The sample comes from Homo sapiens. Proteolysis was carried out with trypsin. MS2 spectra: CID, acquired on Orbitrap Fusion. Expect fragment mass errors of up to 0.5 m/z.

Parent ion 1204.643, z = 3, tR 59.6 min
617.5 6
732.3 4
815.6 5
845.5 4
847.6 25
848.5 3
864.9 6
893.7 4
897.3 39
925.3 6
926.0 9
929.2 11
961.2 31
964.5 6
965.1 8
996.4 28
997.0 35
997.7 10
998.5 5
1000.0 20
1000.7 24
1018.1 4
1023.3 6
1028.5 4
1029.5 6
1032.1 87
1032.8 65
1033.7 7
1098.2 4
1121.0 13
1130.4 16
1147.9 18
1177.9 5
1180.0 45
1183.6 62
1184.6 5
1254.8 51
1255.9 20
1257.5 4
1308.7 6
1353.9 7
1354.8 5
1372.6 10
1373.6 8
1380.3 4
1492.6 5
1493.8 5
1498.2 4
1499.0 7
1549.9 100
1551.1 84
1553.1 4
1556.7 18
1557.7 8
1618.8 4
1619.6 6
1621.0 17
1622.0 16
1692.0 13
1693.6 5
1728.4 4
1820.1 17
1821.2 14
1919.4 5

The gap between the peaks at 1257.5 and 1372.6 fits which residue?
A residue mass of 115.0, that of aspartate (D), matches the observed gap of 115.1.

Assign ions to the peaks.
617.5 y3 +QLK[+229.1629]
732.3 y4 +D
845.5 y5 +I
1254.8 y9
1353.9 y10 +V
1549.9 y12 +PV
1621.0 y13 +A
1692.0 y14 +A
1820.1 y16 +GA
1028.5 y18 2+ +HV
1257.5 b9
1372.6 b10 +D
1556.7 b12 +AI
847.6 b13 2+ +H
897.3 b14 2+ +V
961.2 b16 2+ +GA
996.4 b17 2+ +A
1032.1 b18 2+ +A
1130.4 b20 2+ +PV
1180.0 b21 2+ +V
1498.2 b27 2+
1000.0 y27-H2O 3+
1121.0 y20 2+ or b20-H2O 2+
1255.9 y9 isotope
1354.8 y10 isotope
1373.6 b10 isotope
1551.1 y12 isotope
1557.7 b12 isotope
1622.0 y13 isotope
1821.2 y16 isotope

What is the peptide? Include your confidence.
#1 [+229.1629]-M[+15.9949]GYAEEAPYDAIHVGAAAPVVPQALIDQLK[+229.1629]: 0.99